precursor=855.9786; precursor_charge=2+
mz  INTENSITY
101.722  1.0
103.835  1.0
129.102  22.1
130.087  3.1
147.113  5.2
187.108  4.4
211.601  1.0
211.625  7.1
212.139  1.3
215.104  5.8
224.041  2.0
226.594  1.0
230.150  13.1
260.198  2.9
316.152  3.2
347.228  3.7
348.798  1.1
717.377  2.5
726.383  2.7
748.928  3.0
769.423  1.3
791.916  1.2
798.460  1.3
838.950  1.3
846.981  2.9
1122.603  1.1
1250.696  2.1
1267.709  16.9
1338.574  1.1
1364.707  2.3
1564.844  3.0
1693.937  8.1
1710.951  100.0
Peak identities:
129.10	y1-H2O
130.09	y1-NH3
147.11	y1
187.11	a2
215.10	b2
260.20	y2
316.15	b3
347.23	y3
717.38	b13-H2O²⁺
726.38	b13²⁺
748.93	y13²⁺
798.46	y14²⁺
846.98	p-H2O²⁺
1250.70	y11-NH3
1267.71	y11
1364.71	b12
1564.84	b14
1710.95	p
Putative IDs: {"DVTKPQRPSLNQSIK": "very high, 99%"}
Mods: none
Molecular formula: C73H127N23O24
Theoretical neutral mass: 1709.9424 Da
Precursor mass error: +0.1 ppm
Intensity explained: 81%
Backbone bonds with an ion: 7 of 14
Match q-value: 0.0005
From protein: Cell division protein FtsZ (ftsZ, P17865)
Organism: Bacillus subtilis
Order taken from the database: P5-Q12

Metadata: This sample is of Bacillus subtilis subsp. subtilis str. 168 origin. The sample: strain: 168. Enzyme: trypsin. Recorded on Q Exactive.